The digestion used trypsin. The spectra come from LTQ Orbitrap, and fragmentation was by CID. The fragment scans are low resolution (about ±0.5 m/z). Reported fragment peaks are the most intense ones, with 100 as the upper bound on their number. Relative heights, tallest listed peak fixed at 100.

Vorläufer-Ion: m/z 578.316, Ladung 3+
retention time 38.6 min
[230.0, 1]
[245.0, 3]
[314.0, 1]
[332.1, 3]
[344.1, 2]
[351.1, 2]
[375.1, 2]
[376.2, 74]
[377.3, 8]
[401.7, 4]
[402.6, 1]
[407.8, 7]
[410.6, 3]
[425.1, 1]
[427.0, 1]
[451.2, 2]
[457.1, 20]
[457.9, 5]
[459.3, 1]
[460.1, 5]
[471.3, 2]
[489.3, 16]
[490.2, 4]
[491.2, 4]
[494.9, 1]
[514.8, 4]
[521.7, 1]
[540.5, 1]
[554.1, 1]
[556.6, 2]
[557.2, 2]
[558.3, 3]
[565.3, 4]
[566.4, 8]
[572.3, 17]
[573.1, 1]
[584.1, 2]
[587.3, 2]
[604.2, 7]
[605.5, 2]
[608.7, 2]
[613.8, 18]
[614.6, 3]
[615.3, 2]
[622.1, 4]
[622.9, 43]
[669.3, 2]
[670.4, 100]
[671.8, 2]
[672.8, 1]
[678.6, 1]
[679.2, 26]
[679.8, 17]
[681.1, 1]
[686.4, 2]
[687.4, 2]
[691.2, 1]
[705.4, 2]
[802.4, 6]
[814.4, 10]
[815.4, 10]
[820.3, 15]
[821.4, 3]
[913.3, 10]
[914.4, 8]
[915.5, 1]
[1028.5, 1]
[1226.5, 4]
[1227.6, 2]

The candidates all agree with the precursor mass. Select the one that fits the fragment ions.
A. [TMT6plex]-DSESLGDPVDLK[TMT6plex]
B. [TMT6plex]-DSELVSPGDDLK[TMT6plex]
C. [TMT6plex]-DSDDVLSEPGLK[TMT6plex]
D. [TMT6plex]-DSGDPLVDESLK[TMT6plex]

Result: D, [TMT6plex]-DSGDPLVDESLK[TMT6plex].

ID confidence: 0.99
Peak labels: 376.2 [y1]; 377.3 [y1 M+1]; 407.8 [b6^2+]; 457.1 [b7^2+]; 460.1 [y6^2+]; 489.3 [y2 or b3]; 514.8 [b8^2+]; 558.3 [y3-H2O]; 565.3 [y8^2+]; 572.3 [precursor-H2O^3+]; 604.2 [b4]; 613.8 [b10-H2O^2+ or y9-H2O^2+]; 622.9 [y9^2+ or b10^2+]; 670.4 [b11-H2O^2+]; 679.2 [b11^2+]; 705.4 [y4]; 802.4 [y5-H2O]; 814.4 [b6]; 820.3 [y5]; 821.4 [y5 M+1]; 913.3 [b7]